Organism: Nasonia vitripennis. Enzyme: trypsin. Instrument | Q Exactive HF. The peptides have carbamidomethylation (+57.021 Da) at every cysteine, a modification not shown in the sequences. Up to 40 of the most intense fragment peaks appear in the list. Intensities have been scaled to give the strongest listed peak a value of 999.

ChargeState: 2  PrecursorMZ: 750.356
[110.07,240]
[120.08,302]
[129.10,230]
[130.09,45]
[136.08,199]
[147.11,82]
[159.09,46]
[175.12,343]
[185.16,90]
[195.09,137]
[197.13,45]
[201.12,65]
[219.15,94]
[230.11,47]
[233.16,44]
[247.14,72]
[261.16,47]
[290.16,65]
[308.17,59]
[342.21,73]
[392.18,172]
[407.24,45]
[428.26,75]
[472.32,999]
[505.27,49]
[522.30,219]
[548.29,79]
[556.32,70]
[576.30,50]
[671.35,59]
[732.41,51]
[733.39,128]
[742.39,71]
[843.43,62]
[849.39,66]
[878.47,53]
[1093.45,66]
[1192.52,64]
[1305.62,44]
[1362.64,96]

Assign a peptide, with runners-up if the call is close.
HGLVEDWDLMER
Conf.: strong, 90%

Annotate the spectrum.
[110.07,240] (H immonium)
[120.08,302] (unassigned)
[129.10,230] (unassigned)
[130.09,45] (unassigned)
[136.08,199] (unassigned)
[147.11,82] (unassigned)
[159.09,46] (W immonium)
[175.12,343] (y1)
[185.16,90] (unassigned)
[195.09,137] (b2)
[197.13,45] (unassigned)
[201.12,65] (unassigned)
[219.15,94] (unassigned)
[230.11,47] (unassigned)
[233.16,44] (unassigned)
[247.14,72] (unassigned)
[261.16,47] (unassigned)
[290.16,65] (b3-18)
[308.17,59] (b3)
[342.21,73] (unassigned)
[392.18,172] (unassigned)
[407.24,45] (b4)
[428.26,75] (unassigned)
[472.32,999] (unassigned)
[505.27,49] (unassigned)
[522.30,219] (unassigned)
[548.29,79] (y4)
[556.32,70] (unassigned)
[576.30,50] (unassigned)
[671.35,59] (unassigned)
[732.41,51] (unassigned)
[733.39,128] (unassigned)
[742.39,71] (unassigned)
[843.43,62] (unassigned)
[849.39,66] (y6)
[878.47,53] (unassigned)
[1093.45,66] (y8)
[1192.52,64] (y9)
[1305.62,44] (y10)
[1362.64,96] (y11)

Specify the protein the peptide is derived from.
Actin-related protein 3 (100124233, A0A7M7HC94), residues 79 to 90.

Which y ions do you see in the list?
y1, y4, y6, y8, y9, y10 and y11.

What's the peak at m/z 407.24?
mz=407.24; ion=b4; description=the first 4 residues (HGLV), charge 1+